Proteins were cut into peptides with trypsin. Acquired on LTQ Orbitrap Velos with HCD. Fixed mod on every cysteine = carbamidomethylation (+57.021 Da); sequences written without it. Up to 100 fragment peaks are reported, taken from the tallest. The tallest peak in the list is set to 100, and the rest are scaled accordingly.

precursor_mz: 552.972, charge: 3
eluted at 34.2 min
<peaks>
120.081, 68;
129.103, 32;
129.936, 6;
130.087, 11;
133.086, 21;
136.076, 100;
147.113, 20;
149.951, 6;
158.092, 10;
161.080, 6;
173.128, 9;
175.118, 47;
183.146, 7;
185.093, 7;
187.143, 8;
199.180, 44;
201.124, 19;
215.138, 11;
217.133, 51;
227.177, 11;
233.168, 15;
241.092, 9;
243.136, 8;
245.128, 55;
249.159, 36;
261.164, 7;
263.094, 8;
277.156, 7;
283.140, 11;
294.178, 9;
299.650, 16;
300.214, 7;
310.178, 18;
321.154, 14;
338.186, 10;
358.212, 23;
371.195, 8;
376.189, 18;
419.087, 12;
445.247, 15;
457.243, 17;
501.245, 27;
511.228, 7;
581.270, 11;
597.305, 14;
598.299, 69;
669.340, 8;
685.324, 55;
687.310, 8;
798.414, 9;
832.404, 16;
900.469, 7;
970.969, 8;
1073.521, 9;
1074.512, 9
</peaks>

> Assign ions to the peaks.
{"175.118": "y1", "338.186": "y2", "501.245": "y3", "598.299": "y4", "299.650": "y4^2", "685.324": "y5", "798.414": "y6", "1073.521": "y9", "227.177": "b2", "158.092": "y1-NH3", "321.154": "y2-NH3", "161.080": "y2-NH3^2", "581.270": "y4-NH3", "199.180": "a2", "173.128": "LS-CO internal", "185.093": "SP internal", "187.143": "TI-CO internal", "201.124": "LS internal", "215.138": "TI internal", "217.133": "PF-CO internal", "245.128": "PF internal", "358.212": "LPF internal", "445.247": "PFLS internal", "120.081": "imm F", "136.076": "imm Y"}

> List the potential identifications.
LLPFLSSTISPYYR
P(correct): 0.99